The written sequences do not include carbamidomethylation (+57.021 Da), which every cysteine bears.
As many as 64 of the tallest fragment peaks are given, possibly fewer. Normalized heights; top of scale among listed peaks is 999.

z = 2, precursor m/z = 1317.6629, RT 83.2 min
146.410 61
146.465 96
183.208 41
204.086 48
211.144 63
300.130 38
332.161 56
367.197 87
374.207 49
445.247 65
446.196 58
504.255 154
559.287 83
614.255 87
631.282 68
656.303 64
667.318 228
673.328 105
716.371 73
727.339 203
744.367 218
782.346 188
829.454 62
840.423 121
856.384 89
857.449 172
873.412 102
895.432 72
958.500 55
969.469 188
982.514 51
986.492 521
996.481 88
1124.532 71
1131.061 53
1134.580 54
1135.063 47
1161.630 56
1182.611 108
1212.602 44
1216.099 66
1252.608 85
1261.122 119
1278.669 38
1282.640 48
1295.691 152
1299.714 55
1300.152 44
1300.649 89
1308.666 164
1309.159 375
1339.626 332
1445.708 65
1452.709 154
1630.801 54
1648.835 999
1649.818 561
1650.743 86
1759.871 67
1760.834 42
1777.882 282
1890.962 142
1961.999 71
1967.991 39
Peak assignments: 367.197 y3, 504.255 y4, 667.318 y5, 782.346 y6, 895.432 y7, 996.481 y8, 1124.532 y9, 1252.608 y10, 1339.626 y11, 1452.709 y12, 1648.835 y14, 1777.882 y15, 1890.962 y16, 1961.999 y17, 1131.061 y20^2, 1212.602 y21^2, 1261.122 y22^2, 211.144 b2, 374.207 b3, 445.247 b4, 559.287 b5, 673.328 b6, 744.367 b7, 857.449 b8, 986.492 b9, 1182.611 b11, 1295.691 b12, 1967.991 b18, 1134.580 b20^2, 1216.099 b21^2, 1630.801 y14-18, 1759.871 y15-18, 1760.834 y15-17, 656.303 b6-17, 727.339 b7-17, 840.423 b8-17, 969.469 b9-17, 1278.669 b12-17, 716.371 a7, 829.454 a8, 958.500 a9, 1308.666 precursor-18^2, 1309.159 precursor-17^2, 300.130 internal ANN, 332.161 internal PYA, 631.282 internal PYANNA
Candidates:
#1 LPYANNALEPVISQQTIDYHYGK | 0.99
Monoisotopic mass: 2633.3126 Da | Precursor mass error: -0.5 ppm | Matched intensity: 79% | Bond coverage: 20 of 22 | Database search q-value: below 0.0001

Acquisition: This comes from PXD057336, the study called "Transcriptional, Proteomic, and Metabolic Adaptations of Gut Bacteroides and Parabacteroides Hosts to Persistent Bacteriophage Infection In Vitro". Proteins were proteolysed with trypsin. Mass spectrometer Orbitrap Exploris 480, fragmentation HCD.